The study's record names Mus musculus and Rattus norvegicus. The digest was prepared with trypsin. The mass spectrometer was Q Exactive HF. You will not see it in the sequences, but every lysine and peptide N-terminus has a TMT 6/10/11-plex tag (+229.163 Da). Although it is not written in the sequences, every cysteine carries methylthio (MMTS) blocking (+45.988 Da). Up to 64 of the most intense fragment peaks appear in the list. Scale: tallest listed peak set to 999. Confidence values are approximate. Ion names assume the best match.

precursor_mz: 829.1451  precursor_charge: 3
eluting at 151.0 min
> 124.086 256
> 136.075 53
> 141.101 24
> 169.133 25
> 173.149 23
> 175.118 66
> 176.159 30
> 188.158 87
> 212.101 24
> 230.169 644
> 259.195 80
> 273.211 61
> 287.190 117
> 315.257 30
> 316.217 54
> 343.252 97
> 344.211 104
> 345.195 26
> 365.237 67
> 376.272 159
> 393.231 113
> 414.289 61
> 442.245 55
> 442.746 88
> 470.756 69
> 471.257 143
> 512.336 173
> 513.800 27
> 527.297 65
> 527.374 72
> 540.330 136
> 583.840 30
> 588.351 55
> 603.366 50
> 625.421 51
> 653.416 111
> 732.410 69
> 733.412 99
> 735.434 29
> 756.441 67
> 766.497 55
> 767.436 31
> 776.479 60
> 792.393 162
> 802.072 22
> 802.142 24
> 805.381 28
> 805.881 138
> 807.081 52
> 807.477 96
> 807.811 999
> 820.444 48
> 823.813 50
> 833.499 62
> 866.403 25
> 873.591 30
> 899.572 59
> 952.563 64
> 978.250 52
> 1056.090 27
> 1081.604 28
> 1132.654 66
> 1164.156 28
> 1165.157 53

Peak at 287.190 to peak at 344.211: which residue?
Difference 57.021, in line with glycine (G) (residue mass 57.021).

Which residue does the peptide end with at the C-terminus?
Lysine (K).

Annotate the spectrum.
y1 376.272
y5 820.444
y9^2+ 767.436
b1 287.190
b2 344.211
b4 540.330
b5 653.416
b6 766.497
b8 952.563
b9 1081.604
b11^2+ 776.479
b12^2+ 833.499
y3-64 588.351
y5-64 756.441
y9-64^2+ 735.434
a1 259.195
a2 316.217
a4 512.336
a5 625.421
precursor-64^3+ 807.811
cleaved tag 230.169

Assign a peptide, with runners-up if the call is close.
GGPVILADEIKNPAM[Oxidation]EK
Certainty: almost certain, 99%